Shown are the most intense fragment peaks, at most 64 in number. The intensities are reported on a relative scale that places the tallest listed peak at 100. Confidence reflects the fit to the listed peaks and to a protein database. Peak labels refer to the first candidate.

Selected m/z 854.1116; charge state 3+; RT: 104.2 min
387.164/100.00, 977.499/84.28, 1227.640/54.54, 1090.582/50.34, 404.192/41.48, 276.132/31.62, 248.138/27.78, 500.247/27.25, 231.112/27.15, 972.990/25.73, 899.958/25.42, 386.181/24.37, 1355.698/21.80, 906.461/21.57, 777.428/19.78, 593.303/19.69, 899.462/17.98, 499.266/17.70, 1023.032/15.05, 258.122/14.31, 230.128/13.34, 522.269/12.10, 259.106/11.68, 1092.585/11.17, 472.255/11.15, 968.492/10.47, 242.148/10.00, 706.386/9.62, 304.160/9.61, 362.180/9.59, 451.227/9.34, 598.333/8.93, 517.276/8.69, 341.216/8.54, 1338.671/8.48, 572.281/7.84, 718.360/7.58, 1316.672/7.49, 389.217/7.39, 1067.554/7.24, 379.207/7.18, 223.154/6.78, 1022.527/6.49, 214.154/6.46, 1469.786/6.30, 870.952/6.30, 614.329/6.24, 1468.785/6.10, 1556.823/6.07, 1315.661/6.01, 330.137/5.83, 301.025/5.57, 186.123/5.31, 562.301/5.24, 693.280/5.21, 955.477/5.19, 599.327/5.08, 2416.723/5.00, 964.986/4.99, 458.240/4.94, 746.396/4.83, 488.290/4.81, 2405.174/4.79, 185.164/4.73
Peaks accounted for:
- 304.160: y2 +ER
- 451.227: y3 +F
- 522.269: y4 +A
- 593.303: y5 +A
- 706.386: y6 +I
- 777.428: y7 +A
- 389.217: y7(2+)
- 906.461: y8 +E
- 977.499: y9 +A
- 1090.582: y10 +I
- 1227.640: y11 +H
- 614.329: y11(2+)
- 1355.698: y12 +Q
- 1468.785: y13 +L
- 870.952: y17(2+)
- 899.462: y18(2+) +G
- 972.990: y19(2+) +F
- 1022.527: y20(2+) +V
- 276.132: b2 +QF
- 404.192: b3 +Q
- 517.276: b4 +L
- 1338.671: y12-NH3
- 258.122: b2-H2O
- 259.106: b2-NH3
- 386.181: b3-H2O
- 387.164: b3-NH3
- 499.266: b4-H2O
- 500.247: b4-NH3
- 598.333: b5-H2O
- 599.327: b5-NH3
- 746.396: b6-NH3
- 1315.661: b13-H2O
- 1316.672: b13-NH3
- 248.138: a2
- 214.154: int. QL-CO
- 242.148: int. QL
- 341.216: int. QLV
- 379.207: int. LQH
- 899.958: y18(2+) 13C
- 1023.032: y20(2+) 13C
- 1469.786: y13 13C
Best candidate: QFQLVFGGGASLQHIAEAIAAFER
Confidence in the match: 99%
Runners-up: none close
Calculated mass: 2559.3234 Da | Intensity explained: 82% | Bond coverage: 18 of 23 | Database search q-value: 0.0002 | Protein match: Methylamine utilization protein MauG (ccA1, A0A0K2G8U7) | Precursor neutral mass: 2559.313 Da

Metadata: Sampled organism(s): Nitrospira moscoviensis. Conditions of this sample: run type: fraction series; strain: M-1; genome: NZ_CP011801.1; material: cells; medium: NOB mineral salts medium with nitrite; setting: membrane bioreactor, steady state; extract: soluble protein fraction, high pH reversed-phase fractionated; fraction: high pH fraction 2. The proteins underwent trypsin digestion. These spectra were measured on Q Exactive.